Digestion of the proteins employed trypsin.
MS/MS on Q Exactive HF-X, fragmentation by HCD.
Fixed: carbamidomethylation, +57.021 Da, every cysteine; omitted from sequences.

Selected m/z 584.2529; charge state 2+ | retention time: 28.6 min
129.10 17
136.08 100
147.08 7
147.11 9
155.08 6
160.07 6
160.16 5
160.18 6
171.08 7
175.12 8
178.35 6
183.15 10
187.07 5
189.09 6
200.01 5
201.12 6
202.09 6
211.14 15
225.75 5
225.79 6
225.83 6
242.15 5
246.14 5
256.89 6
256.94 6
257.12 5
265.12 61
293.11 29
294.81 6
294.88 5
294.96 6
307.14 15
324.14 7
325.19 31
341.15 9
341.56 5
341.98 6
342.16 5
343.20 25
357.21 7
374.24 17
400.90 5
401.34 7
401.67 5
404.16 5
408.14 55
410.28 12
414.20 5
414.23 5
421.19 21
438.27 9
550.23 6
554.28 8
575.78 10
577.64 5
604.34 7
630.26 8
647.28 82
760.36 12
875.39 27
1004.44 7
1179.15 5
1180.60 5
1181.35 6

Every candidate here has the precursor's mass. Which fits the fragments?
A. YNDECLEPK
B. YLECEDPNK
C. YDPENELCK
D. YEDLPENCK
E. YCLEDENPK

D; YEDLPENCK.

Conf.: very high, 99%
Interpreted peaks: y1-H2O+ 129.10; Imm-Y 136.08; y1+ 147.11; int LP-CO 183.15; int LP 211.14; a2+ 265.12; b2+ 293.11; y2+ 307.14; y5++ 324.14; int PEN 341.15; y3-NH3+ 404.16; b3+ 408.14; y3+ 421.19; y4+ 550.23; y5-NH3+ 630.26; y5+ 647.28; y6+ 760.36; y7+ 875.39; y8+ 1004.44